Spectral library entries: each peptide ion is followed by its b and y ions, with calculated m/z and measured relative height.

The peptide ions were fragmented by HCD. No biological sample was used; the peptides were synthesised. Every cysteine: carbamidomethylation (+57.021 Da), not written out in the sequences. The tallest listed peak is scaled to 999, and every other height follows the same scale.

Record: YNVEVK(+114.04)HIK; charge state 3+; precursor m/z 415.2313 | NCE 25
{147.113, 230} = y1
{199.132, 30} = y3++
{260.197, 110} = y2
{278.114, 380} = b2
{320.200, 30} = y4++
{369.735, 170} = y5++
{397.256, 220} = y3
{434.256, 330} = y6++
{483.790, 999} = y7++
{540.812, 969} = y8++
{639.394, 250} = y4
{738.462, 360} = y5
{867.505, 599} = y6

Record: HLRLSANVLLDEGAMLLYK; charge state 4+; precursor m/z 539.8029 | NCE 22
{147.113, 44} = y1
{310.176, 155} = y2
{334.196, 44} = y5++
{335.538, 44} = b9+++
{369.715, 22} = y6++
{373.233, 44} = b10+++
{396.727, 111} = b7++
{398.225, 44} = y7++
{423.260, 155} = y3
{446.262, 999} = b8++
{454.589, 22} = b12+++
{473.597, 67} = b13+++
{502.804, 955} = b9++
{536.344, 244} = y4
{559.346, 400} = b10++
{616.859, 710} = b11++
{667.385, 533} = y5
{681.380, 133} = b12++
{709.891, 222} = b13++
{738.422, 111} = y6
{745.410, 178} = b14++
{795.443, 444} = y7
{810.930, 89} = b15++
{924.486, 178} = y8
{1039.513, 155} = y9
{1152.597, 44} = y10

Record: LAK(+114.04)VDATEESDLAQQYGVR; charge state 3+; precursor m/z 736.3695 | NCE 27
{175.119, 190} = y1
{185.128, 260} = b2
{274.187, 90} = y2
{331.209, 350} = y3
{427.266, 240} = b3
{494.272, 440} = y4
{526.335, 150} = b4
{622.331, 529} = y5
{637.299, 260} = b11++
{641.362, 80} = b5
{693.841, 50} = b12++
{712.399, 160} = b6
{750.389, 879} = y6
{813.446, 170} = b7
{821.426, 999} = y7
{934.510, 260} = y8
{942.489, 150} = b8
{1049.537, 270} = y9
{1071.532, 80} = b9
{1136.569, 220} = y10
{1158.564, 80} = b10
{1265.612, 90} = y11
{1273.591, 320} = b11
{1386.675, 70} = b12

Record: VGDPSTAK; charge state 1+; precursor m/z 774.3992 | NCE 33
{147.113, 30} = y1
{218.150, 40} = y2
{272.124, 60} = b3
{319.198, 100} = y3
{369.177, 30} = b4
{406.230, 60} = y4
{503.282, 999} = y5
{557.257, 50} = b6
{618.309, 30} = y6
{628.294, 80} = b7
{675.331, 20} = y7

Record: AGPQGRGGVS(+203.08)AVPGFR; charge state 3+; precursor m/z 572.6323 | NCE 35
{129.066, 20} = b2
{175.119, 300} = y1
{226.119, 150} = b3
{238.634, 100} = y4++
{322.187, 10} = y2
{354.177, 50} = b4
{379.209, 80} = y3
{390.709, 10} = b9++
{476.262, 999} = y4
{567.300, 110} = b6
{575.330, 100} = y5
{624.321, 10} = b7
{646.367, 90} = y6
{653.349, 20} = y11++
{681.343, 20} = b8
{681.860, 60} = y12++
{745.889, 30} = y13++
{780.411, 50} = b9
{794.416, 50} = y14++